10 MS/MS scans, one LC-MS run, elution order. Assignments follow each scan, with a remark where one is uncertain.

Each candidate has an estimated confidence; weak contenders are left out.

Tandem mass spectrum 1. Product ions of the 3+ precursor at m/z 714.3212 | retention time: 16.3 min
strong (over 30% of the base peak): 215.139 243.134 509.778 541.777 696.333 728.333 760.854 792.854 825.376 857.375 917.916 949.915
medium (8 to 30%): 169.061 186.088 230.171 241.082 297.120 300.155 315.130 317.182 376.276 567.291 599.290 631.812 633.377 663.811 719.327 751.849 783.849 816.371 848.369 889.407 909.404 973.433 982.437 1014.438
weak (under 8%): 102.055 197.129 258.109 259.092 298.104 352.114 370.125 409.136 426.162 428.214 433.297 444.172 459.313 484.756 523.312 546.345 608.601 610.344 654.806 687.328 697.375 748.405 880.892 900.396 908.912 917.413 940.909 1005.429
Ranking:
- LEGQEEEEDNRDSSM(ox)K(tmt) - 0.99
Ions assigned: 102.06 is immonium E, 186.09 is int. GQ, 215.14 is a2, 230.17 is cleaved tag, 241.08 is int. EE-H2O, 243.13 is b2, 258.11 is int. QE, 259.09 is int. EE, 297.12 is int. EGQ-H2O, 300.16 is b3, 315.13 is int. EGQ, 376.28 is y1, 428.21 is b4, 444.17 is int. EGQE, 459.31 is y2-CH4SO, 484.76 is y6++, 509.78 is y7-CH4SO++, 523.31 is y2, 541.78 is y7++, 546.35 is y3-CH4SO, 567.29 is y8-CH4SO++, 599.29 is y8++, 610.34 is y3, 631.81 is y9-CH4SO++, 633.38 is y4-CH4SO, 654.81 is y9-H2O++, 663.81 is y9++, 696.33 is y10-CH4SO++, 697.38 is y4, 719.33 is y10-H2O++, 728.33 is y10++, 748.41 is y5-CH4SO, 760.85 is y11-CH4SO++, 783.85 is y11-H2O++, 792.85 is y11++, 825.38 is y12-CH4SO++, 848.37 is y12-H2O++, 857.38 is y12++, 917.92 is y14-CH4SO++, 940.91 is y14-H2O++, 949.92 is y14++, 982.44 is y15-CH4SO++, 1005.43 is y15-H2O++, 1014.44 is y15++

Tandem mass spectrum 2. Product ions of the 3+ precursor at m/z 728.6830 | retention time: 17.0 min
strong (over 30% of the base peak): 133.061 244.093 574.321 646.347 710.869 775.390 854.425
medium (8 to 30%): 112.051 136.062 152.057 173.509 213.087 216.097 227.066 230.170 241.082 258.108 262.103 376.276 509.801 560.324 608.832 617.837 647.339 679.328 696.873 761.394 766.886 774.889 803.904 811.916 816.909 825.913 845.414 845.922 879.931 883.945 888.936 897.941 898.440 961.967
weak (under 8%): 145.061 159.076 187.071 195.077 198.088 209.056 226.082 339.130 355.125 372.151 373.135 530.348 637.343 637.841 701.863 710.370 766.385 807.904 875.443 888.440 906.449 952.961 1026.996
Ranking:
- (tmt)-EK(tmt)SSQESGEETGSQEN - 0.99
Ions assigned: 133.06 is y1, 145.06 is int. SG, 159.08 is int. TG, 187.07 is int. GE, 198.09 is int. SQ-H2O, 216.10 is int. SQ, 230.17 is cleaved tag, 244.09 is y2-H2O, 258.11 is int. QE, 262.10 is y2, 372.15 is y3-H2O, 373.14 is y3-NH3, 509.80 is b5++, 574.32 is b6++, 608.83 is b7-H2O++, 617.84 is b7++, 637.34 is b8-H2O++, 637.84 is b8-H2O++ isotope, 646.35 is b8++, 701.86 is b9-H2O++, 710.87 is b9++, 766.39 is b10-H2O++, 766.89 is b10-H2O++ isotope, 775.39 is b10++, 816.91 is b11-H2O++, 825.91 is b11++, 845.41 is b12-H2O++, 845.92 is b12-H2O++ isotope, 854.43 is b12++, 888.94 is b13-H2O++, 897.94 is b13++, 898.44 is b13++ isotope, 952.96 is b14-H2O++, 961.97 is b14++

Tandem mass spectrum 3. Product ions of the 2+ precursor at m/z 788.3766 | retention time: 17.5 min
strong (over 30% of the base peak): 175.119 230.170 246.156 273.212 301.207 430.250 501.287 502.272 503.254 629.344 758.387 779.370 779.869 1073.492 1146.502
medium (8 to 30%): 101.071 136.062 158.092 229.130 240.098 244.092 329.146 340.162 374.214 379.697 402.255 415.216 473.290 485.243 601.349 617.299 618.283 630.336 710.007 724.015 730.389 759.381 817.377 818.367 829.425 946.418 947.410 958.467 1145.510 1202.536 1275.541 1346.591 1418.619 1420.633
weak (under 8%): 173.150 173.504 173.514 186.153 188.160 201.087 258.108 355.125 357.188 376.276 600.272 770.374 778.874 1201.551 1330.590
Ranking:
- (tmt)-AEAQEAEDQ(deam)QAR - 0.95
Ions assigned: 101.07 is immonium Q, 158.09 is y1-NH3, 175.12 is y1, 201.09 is int. EA, 229.13 is y2-NH3, 230.17 is cleaved tag, 240.10 is int. QE-H2O, 246.16 is y2, 258.11 is int. QE, 273.21 is a1, 301.21 is b1, 329.15 is int. EAQ, 357.19 is y3-NH3, 374.21 is y3, 402.26 is a2, 430.25 is b2, 473.29 is a3, 485.24 is y4-H2O, 501.29 is b3, 503.25 is y4, 600.27 is y5-H2O, 601.35 is a4, 618.28 is y5, 629.34 is b4, 730.39 is a5, 758.39 is b5, 779.37 is p-H2O++, 779.87 is p-NH3++, 818.37 is y7, 829.43 is b6, 947.41 is y8, 958.47 is b7, 1073.49 is b8, 1146.50 is y10, 1202.54 is b9, 1275.54 is y11, 1330.59 is b10

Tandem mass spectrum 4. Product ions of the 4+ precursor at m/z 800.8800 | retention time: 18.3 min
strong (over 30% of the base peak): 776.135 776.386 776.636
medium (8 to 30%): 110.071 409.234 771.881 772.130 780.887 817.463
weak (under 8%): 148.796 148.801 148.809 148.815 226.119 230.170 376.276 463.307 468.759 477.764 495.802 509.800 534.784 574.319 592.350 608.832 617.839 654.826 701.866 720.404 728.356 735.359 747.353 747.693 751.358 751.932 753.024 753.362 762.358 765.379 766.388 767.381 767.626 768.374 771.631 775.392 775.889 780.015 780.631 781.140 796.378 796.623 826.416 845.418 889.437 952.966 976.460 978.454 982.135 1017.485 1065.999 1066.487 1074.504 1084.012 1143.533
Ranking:
- (tmt)-EK(tmt)SSQES(ph)GEETGSQENHPQESK(tmt) via the M+1 peak - 0.90
- (tmt)-EK(tmt)SSQESGEET(ph)GSQENHPQESK(tmt) via the M+1 peak - 0.05
Ions assigned under the best match: 110.07 is immonium H, 230.17 is cleaved tag, 376.28 is y1, 409.23 is y5++, 463.31 is y2, 468.76 is y6-H2O++, 477.76 is y6++, 509.80 is b5++, 534.78 is y7++, 574.32 is b6++, 592.35 is y3, 608.83 is b7-H3PO4++, 654.83 is y9-NH3++, 701.87 is b9-H3PO4++, 720.40 is y4, 735.36 is y11++, 766.39 is b10-H3PO4++, 776.14 is p-H3PO4++++, 776.39 is p-H3PO4++++ isotope, 776.64 is p-H3PO4++++ 2nd isotope, 796.38 is p-NH3++++, 796.62 is p-NH3++++ isotope, 817.46 is y5, 845.42 is b12-H3PO4++, 952.97 is b14-H3PO4++, 1017.49 is b15-H3PO4++, 1066.49 is b15++, 1074.50 is b16-H3PO4++

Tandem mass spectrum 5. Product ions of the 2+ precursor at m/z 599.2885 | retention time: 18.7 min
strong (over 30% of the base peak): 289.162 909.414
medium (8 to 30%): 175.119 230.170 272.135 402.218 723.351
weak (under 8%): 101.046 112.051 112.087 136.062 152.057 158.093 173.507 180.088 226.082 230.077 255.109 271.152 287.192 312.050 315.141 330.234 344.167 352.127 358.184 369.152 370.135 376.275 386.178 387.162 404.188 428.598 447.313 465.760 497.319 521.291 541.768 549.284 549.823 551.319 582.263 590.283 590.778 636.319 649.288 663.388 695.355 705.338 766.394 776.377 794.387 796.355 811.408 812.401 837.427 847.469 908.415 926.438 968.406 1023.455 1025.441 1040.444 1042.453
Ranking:
- (tmt)-GDFSSAN(deam)NR - 0.99
Ions assigned: 112.09 is immonium R-NH3, 158.09 is y1-NH3, 175.12 is y1, 230.08 is int. N(deam)N, 230.17 is cleaved tag, 271.15 is y2-H2O, 272.14 is y2-NH3, 287.19 is b1, 289.16 is y2, 386.18 is y3-H2O, 387.16 is y3-NH3, 402.22 is b2, 404.19 is y3, 521.29 is a3, 549.28 is b3, 590.28 is p-H2O++, 590.78 is p-NH3++, 636.32 is b4, 649.29 is y6, 695.36 is a5, 705.34 is b5-H2O, 723.35 is b5, 766.39 is a6, 776.38 is b6-H2O, 794.39 is b6, 796.36 is y7, 909.41 is b7, 1023.46 is b8

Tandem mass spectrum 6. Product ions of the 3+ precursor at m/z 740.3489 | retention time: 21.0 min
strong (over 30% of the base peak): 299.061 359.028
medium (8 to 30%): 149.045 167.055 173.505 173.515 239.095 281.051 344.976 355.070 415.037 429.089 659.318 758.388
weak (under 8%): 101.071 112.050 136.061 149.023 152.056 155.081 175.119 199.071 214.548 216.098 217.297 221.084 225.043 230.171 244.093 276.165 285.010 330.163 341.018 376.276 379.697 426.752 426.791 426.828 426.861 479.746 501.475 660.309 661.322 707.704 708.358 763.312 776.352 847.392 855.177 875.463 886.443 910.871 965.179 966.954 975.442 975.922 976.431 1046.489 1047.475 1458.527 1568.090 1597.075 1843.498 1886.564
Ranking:
- (tmt)-DAQDVQASQAEADQQQ(deam)TR - 0.35
- (tmt)-DAQDVQASQAEADQ(deam)QQTR - 0.30
- (tmt)-DAQDVQASQAEADQQ(deam)QTR - 0.25
Ions assigned under the best match: 101.07 is immonium Q, 175.12 is y1, 230.17 is cleaved tag, 276.17 is y2, 659.32 is b4, 661.32 is y5, 758.39 is b5, 776.35 is y6, 847.39 is y7, 886.44 is b6, 976.43 is y8, 1047.48 is y9

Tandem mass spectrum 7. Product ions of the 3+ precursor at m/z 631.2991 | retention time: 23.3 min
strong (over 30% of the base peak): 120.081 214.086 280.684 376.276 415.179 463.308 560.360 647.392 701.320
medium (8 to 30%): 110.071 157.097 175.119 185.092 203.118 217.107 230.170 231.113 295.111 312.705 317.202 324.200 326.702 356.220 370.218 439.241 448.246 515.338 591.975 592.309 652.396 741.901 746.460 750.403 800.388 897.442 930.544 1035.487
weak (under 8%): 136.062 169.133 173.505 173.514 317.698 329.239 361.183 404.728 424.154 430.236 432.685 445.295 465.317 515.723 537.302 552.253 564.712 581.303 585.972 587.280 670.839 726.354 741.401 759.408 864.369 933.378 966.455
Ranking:
- (tmt)-VVSHSSS(ph)PVGGPEGER via the M+2 peak - 0.45
- (tmt)-VVSHSS(ph)SPVGGPEGER via the M+2 peak - 0.35
- (tmt)-VVSHS(ph)SSPVGGPEGER via the M+2 peak - 0.05
Ions assigned under the best match: 110.07 is immonium H, 175.12 is y1, 230.17 is cleaved tag, 317.70 is b4-H2O++, 326.70 is b4++, 329.24 is b1, 361.18 is y3, 370.22 is b5++, 404.73 is b6-H2O++, 448.25 is b7-H3PO4++, 515.34 is b3, 587.28 is y5, 652.40 is b4, 701.32 is y7, 800.39 is y8, 897.44 is y9, 966.46 is y10-H3PO4

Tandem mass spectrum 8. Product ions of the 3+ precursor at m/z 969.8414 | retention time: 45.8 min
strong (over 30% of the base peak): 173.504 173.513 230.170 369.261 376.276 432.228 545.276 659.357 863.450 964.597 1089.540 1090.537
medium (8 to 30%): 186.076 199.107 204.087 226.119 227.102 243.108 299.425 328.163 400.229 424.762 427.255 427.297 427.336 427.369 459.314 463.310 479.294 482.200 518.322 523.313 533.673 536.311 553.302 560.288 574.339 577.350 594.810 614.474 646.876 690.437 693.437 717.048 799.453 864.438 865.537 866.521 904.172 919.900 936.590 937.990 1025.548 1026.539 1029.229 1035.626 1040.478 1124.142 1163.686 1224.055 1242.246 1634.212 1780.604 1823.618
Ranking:
- VLRPQVTAVAQQNQGEVPEPQDM(ox)K(tmt) - 0.90
Ions assigned: 230.17 is cleaved tag, 328.16 is int. AQQ, 369.26 is b3, 376.28 is y1, 400.23 is y5-CH4SO++, 432.23 is y5++, 459.31 is y2-CH4SO, 518.32 is b10++, 523.31 is y2, 545.28 is y7++, 574.34 is y3-CH4SO, 577.35 is b5-NH3, 594.81 is y8++, 693.44 is b6, 799.45 is y5-CH4SO, 863.45 is y5, 865.54 is b8, 964.60 is b9, 1025.55 is y7-CH4SO, 1035.63 is b10, 1089.54 is y7, 1090.54 is y7 isotope, 1163.69 is b11

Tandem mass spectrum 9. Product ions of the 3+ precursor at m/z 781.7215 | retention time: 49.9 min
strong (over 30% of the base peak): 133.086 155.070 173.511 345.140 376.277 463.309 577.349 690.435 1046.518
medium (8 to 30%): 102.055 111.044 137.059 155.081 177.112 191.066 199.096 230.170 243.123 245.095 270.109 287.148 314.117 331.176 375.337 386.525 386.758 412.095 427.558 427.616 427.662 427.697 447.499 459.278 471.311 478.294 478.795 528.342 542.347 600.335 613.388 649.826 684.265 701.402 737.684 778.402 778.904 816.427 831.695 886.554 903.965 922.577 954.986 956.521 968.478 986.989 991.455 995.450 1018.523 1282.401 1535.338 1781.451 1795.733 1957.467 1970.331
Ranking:
- (tmt)-TQIEDTEPM(ox)S(ph)PVLNSK(tmt) - 0.80
- (tmt)-TQIEDTEP(ox)MS(ph)PVLNSK(tmt) - 0.20
Ions assigned under the best match: 102.06 is immonium E, 230.17 is cleaved tag, 376.28 is y1, 412.10 is int. PM(ox)S(ph), 459.28 is b2, 463.31 is y2, 478.29 is y7-H3PO4++, 478.80 is y7-H3PO4++ isotope, 577.35 is y3, 600.34 is y9-H3PO4++, 690.44 is y4, 701.40 is b4, 816.43 is b5, 886.55 is y6, 1018.52 is a7, 1046.52 is b7

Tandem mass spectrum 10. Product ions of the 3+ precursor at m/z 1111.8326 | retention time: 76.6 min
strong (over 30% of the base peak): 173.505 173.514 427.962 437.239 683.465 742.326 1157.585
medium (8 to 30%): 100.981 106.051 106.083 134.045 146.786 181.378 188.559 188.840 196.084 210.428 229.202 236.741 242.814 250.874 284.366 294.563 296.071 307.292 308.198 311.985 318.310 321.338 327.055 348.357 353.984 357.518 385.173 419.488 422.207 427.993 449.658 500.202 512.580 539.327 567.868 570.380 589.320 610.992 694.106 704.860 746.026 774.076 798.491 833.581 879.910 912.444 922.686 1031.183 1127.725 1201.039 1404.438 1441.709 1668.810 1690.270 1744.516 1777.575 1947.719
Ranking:
- (tmt)-LGLGIDEDDPTADDTSAAVTEEM(ox)PPLEGDD - 0.45
- (tmt)-LGLGIDEDDP(ox)TADDTSAAVTEEMPPLEGDD - 0.15
Ions assigned under the best match: 134.05 is y1, 570.38 is b4, 683.47 is b5, 742.33 is y7, 798.49 is b6, 1157.59 is b9

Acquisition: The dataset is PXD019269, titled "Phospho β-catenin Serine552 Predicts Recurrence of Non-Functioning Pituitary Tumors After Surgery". Sample organism: Homo sapiens. Phosphoproteomic comparison of non-functioning pituitary neuroendocrine tumours grouped as non-invasive/non-recurrent, invasive and recurrent, aiming to find phosphorylation markers of recurrence after surgery. Tumour lysates were pooled per subgroup, TMT 4-plex labelled, combined, fractionated into 12 fractions and each fraction run in duplicate. Conditions of this sample: material: pituitary tumour tissue; clinical group: non-functioning pituitary tumour; extract: TiO2 phosphopeptide enrichment; tmt channels: non-invasive/non-recurrent (126), invasive (127, 129), recurrent (130); fraction: bRPLC fraction 10. Cleavage enzyme: trypsin. Peptides were fragmented with HCD and the spectra were recorded on LTQ Orbitrap.